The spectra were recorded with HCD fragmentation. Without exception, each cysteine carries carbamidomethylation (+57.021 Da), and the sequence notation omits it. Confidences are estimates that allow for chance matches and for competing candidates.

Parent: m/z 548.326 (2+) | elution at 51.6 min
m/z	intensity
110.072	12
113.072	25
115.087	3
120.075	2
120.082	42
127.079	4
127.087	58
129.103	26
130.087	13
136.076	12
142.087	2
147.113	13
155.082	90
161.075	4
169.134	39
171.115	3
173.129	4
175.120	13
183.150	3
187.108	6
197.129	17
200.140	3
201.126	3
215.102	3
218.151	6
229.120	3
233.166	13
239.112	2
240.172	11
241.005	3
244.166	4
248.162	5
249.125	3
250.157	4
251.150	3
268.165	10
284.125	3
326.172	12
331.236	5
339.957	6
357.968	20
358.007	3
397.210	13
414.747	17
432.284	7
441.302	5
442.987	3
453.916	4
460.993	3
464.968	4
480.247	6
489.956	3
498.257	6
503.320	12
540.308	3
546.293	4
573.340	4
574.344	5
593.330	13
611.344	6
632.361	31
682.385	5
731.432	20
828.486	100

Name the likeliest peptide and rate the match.
GPLPVEATLAK
How sure: 99%

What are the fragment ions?
127.087: a2
129.103: y1-18
130.087: y1-17
147.113: y1
155.082: b2
169.134: PV-28 internal
197.129: PV internal
200.140: y2-18
201.126: y2-17
218.151: y2
229.120: VE internal
240.172: a3
250.157: b3-18
268.165: b3
326.172: PVE internal
331.236: y3
397.210: PVEA internal
414.747: y8^2+
432.284: y4
498.257: PVEAT internal
503.320: y5
593.330: b6
611.344: PVEATL internal
632.361: y6
731.432: y7
828.486: y8

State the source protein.
Peptidylprolyl isomerase domain and WD repeat-containing protein 1 (PPWD1, Q96BP3), residues 52 to 62.

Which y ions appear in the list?
y1, y2, y3, y4, y5, y6, y7 and y8.